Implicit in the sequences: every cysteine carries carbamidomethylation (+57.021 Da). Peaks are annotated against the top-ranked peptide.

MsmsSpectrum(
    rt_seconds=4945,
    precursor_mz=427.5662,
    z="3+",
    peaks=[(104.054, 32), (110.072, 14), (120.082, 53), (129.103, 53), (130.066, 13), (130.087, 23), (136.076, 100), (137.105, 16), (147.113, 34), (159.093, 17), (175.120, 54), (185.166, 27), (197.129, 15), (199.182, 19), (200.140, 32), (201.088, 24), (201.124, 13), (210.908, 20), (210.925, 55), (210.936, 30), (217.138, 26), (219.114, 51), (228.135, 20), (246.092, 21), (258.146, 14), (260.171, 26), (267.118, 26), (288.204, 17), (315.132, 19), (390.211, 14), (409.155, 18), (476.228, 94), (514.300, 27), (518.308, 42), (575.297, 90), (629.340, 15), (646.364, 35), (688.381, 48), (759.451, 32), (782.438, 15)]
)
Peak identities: 147.113 -> y(1) +K; 518.308 -> y(5); 646.364 -> y(6) +Q; 759.451 -> y(7) +L; 409.155 -> b(3) +YMN; 129.103 -> y(1)-H2O; 130.087 -> y(1)-NH3; 629.340 -> y(6)-NH3; 267.118 -> a(2); 104.054 -> immonium M; 136.076 -> immonium Y
Assignment: YMNLLQGASRK
ID confidence: 0.99
Modifications: none
Monoisotopic mass: 1279.6707 Da
Precursor error: +4.7 ppm
Source protein: MICOS complex subunit Mic60 (Mitofilin, P91928)
Measured neutral mass: 1279.677 Da
Residues the ladder does not order: Y1-N3, G7-R10

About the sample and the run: The specimen is from Drosophila melanogaster. The study maps mitochondrial protein methylation in Drosophila larvae using stable isotope labelling of amino acids in flies (methyl-SILAF) on holidic food. These runs appear to test whether folate species contribute methyl groups to proteins: larvae were fed heavy-labelled serine and total lysates were compared with a background run. Proteins were proteolysed with trypsin. Frag. method: HCD.